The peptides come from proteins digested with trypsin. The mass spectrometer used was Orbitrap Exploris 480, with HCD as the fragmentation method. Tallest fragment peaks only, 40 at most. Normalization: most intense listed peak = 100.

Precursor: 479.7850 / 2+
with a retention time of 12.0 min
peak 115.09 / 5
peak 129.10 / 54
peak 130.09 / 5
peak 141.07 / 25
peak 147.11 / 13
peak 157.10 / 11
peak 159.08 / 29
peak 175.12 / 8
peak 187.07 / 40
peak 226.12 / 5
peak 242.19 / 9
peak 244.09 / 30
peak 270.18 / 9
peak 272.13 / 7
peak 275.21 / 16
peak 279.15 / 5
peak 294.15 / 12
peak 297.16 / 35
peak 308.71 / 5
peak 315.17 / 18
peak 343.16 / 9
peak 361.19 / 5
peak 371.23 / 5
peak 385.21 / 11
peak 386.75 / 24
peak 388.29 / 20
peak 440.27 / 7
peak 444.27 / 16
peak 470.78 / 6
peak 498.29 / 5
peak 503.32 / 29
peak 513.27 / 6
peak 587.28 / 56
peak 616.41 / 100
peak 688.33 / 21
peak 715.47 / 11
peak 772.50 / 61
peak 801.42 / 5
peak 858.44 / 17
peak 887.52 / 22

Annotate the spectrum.
147.11 = y1; 275.21 = y2; 388.29 = y3; 503.32 = y4; 616.41 = y5; 308.71 = y5^2+; 715.47 = y6; 772.50 = y7; 386.75 = y7^2+; 887.52 = y8; 444.27 = y8^2+; 187.07 = b2; 244.09 = b3; 343.16 = b4; 129.10 = y1-H2O; 130.09 = y1-NH3; 159.08 = a2; 315.17 = a4; 470.78 = parent-H2O^2+; 242.19 = LK internal; 272.13 = DGV internal; 385.21 = DGVI internal

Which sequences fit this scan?
- ADGVIDLKK [very strong]
Likely interfering peptide: VGLTPEGER, 2+, precursor 479.26. Ions: 157.10 = b2; 175.12 = y1; 270.18 = b3; 361.19 = y3; 371.23 = b4; 587.28 = y5; 688.33 = y6; 801.42 = y7; 858.44 = y8